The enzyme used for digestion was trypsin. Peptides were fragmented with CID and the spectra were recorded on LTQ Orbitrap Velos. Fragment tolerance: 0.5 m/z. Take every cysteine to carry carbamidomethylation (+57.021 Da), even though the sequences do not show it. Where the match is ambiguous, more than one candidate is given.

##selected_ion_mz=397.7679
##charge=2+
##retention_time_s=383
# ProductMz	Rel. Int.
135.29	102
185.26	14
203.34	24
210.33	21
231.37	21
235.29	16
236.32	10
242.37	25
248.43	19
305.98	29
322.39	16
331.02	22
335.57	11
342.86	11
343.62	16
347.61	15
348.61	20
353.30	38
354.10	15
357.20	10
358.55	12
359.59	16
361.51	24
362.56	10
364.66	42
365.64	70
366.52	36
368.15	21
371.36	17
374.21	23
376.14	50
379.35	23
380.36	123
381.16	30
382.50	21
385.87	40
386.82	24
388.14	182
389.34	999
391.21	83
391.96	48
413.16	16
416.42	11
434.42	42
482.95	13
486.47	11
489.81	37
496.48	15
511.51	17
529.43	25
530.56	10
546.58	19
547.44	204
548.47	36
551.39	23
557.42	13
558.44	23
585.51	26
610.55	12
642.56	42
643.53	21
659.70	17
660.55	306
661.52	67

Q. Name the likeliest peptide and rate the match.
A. K[+6.0201]LLSHGK[+6.0201]
Confidence in the match: firm

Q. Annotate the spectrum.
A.
| m/z | ion |
|---|---|
| 210.33 | y2+ +GK[+6.0201] |
| 434.42 | y4+ +SH |
| 547.44 | y5+ +L |
| 660.55 | y6+ +L |
| 361.51 | b3+ +K[+6.0201]LL |
| 585.51 | b5+ +SH |
| 135.29 | y1-H2O+ |
| 529.43 | y5-H2O+ |
| 231.37 | b2-NH3+ |
| 530.56 | y5-H2O+ 13C |
| 548.47 | y5+ 13C |
| 661.52 | y6+ 13C |

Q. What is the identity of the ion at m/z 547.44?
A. m/z 547.44 corresponds to y5+, i.e. the last 5 residues (LSHGK), charge 1+.

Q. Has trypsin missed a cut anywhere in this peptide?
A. Zero missed sites.